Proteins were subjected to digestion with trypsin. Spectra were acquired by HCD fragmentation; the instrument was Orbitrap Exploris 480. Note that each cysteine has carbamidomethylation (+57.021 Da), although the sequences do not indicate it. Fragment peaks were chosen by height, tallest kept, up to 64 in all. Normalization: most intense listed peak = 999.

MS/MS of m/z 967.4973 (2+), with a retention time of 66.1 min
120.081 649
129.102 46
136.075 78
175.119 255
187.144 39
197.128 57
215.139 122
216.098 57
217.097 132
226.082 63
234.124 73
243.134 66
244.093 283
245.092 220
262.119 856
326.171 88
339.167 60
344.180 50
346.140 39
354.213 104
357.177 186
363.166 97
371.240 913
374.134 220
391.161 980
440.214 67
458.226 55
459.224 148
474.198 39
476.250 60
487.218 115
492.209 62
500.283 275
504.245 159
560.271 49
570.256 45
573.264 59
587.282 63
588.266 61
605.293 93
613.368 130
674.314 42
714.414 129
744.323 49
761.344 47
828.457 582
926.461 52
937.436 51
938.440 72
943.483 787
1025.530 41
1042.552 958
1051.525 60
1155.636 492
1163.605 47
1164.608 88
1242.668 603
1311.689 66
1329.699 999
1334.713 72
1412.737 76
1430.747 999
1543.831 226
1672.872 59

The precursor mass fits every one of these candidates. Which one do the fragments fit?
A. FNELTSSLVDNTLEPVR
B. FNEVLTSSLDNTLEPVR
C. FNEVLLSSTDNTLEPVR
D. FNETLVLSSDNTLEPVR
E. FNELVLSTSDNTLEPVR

Answer: A
Matches (b and y ions) = 18 for A, 11 for B, 11 for C, 14 for D and 13 for E.

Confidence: near certain, 99%
Peak annotations: 1329.699: y12, 1430.747: y13, 391.161: b3, 1042.552: y9, 371.240: y3, 262.119: b2, 943.483: y8, 120.081: imm F, 1242.668: y11, 828.457: y7, 1155.636: y10, 244.093: internal NE, 500.283: y4, 175.119: y1, 1543.831: y14, 245.092: b2-NH3, 374.134: b3-NH3, 357.177: internal NEL, 504.245: b4, 613.368: y5, 714.414: y6, 215.139: internal LT, 487.218: b4-NH3, 354.213: y3-NH3, 363.166: a3, 605.293: b5, 326.171: internal EPV, 1412.737: y13-H2O, 234.124: a2, 1311.689: y12-H2O, 243.134: internal EL, 587.282: b5-H2O, 226.082: internal NE-H2O, 588.266: b5-NH3, 476.250: a4, 339.167: internal NEL-H2O, 1672.872: y15, 216.098: internal NT, 197.128: internal PV, 458.226: internal NELT, 926.461: y8-NH3, 344.180: internal ELT, 761.344: b7-H2O, 674.314: b6-H2O, 1025.530: y9-NH3, 187.144: internal LT-CO